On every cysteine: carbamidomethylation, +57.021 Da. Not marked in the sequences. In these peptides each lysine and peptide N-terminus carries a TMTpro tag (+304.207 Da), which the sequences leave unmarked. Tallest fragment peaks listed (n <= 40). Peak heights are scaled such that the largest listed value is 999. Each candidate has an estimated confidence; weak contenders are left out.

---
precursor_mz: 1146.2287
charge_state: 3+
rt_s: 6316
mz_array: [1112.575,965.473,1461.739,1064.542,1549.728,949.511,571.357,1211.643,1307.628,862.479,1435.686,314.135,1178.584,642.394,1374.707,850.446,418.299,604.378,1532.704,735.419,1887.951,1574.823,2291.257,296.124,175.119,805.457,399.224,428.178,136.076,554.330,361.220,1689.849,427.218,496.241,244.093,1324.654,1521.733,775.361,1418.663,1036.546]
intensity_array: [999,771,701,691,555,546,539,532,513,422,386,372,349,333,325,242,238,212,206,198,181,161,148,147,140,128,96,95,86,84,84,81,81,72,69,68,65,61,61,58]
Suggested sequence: LWMDDVNEQNPTDISYVYSGYAPLSVR
Probability correct: 99%
Modified residues: only the fixed ones | Theoretical neutral mass: 3435.6618 Da | Bond coverage: 23 of 26 | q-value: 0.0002 | From protein: Vacuolar protein sorting-associated protein 33A (Vps33a, Q63615) | Location: 473-499 | Observed mass: 3435.664 Da | Residues the ladder does not order: P11-T12, P23-L24, S25-V26
Fragment ions: 136.076 (imm(Y)) | 175.119 (y_1) | 244.093 (int(NE)) | 296.124 (int(PTD-H2O)) | 314.135 (int(PTD)) | 361.220 (y_3) | 418.299 (b_1) | 427.218 (int(PTDI)) | 428.178 (int(NPTD)) | 554.330 (y_5-NH3) | 571.357 (y_5) | 604.378 (b_2) | 642.394 (y_6) | 735.419 (b_3) | 805.457 (y_7) | 850.446 (b_4) | 862.479 (y_8) | 949.511 (y_9) | 965.473 (b_5) | 1036.546 (a_6) | 1064.542 (b_6) | 1112.575 (y_10) | 1178.584 (b_7) | 1211.643 (y_11) | 1307.628 (b_8) | 1374.707 (y_12) | 1418.663 (b_9-NH3) | 1435.686 (b_9) | 1461.739 (y_13) | 1521.733 (a_10) | 1532.704 (b_10-NH3) | 1549.728 (b_10) | 1574.823 (y_14) | 1689.849 (y_15) | 1887.951 (y_17)

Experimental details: Organism of origin: Rattus norvegicus. The sample: material: hippocampus; time: young adult (8 weeks old at start); tmt mix: ethanol gavage and water gavage rats; fraction: 2. The protein sample was treated with trypsin for digestion. Tandem mass spectra were obtained on Q Exactive HF.